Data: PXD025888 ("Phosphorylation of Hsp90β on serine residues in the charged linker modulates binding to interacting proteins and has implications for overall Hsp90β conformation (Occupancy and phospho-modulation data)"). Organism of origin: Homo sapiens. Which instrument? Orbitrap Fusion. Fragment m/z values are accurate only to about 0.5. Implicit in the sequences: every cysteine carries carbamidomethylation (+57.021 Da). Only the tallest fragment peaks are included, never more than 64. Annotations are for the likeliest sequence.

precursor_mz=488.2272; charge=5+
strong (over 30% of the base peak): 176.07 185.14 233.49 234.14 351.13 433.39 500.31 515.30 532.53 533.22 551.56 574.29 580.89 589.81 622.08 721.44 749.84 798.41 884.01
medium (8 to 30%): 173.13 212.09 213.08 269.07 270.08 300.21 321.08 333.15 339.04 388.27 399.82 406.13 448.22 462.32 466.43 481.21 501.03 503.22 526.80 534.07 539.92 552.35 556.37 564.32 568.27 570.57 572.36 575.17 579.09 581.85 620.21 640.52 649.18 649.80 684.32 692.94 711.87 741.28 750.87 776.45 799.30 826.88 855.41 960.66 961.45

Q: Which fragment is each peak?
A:
* 185.14 = y1
* 351.13 = y2
* 176.07 = y2++
* 515.30 = y9++
* 692.94 = y12++
* 721.44 = y13++
* 749.84 = y14++
* 798.41 = y15++
* 532.53 = y15+++
* 826.88 = y16++
* 551.56 = y16+++
* 855.41 = y17++
* 884.01 = y18++
* 589.81 = y18+++
* 622.08 = y19+++
* 711.87 = y22+++
* 574.29 = b6
* 333.15 = y2-H2O
* 448.22 = y3-H2O
* 620.21 = y5-H2O
* 500.31 = y14+++ or b5-NH3
* 575.17 = b6 iso1

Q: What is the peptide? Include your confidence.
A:
1) APK(+8.01)PDGPGGGPGGSHMGGNYGDDR(+10.01)R(+10.01) (99%)

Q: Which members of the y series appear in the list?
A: y1, y2, y9, y12, y13, y14, y15, y16, y17, y18, y19 and y22.

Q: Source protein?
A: RNA-binding protein FUS (FUS, P35637), residues 449 to 473.

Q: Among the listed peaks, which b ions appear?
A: b6.

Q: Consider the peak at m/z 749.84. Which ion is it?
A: Assignment for m/z 749.84: y14++, i.e. the last 14 residues (GGSHMGGNYGDDRR), charge 2+.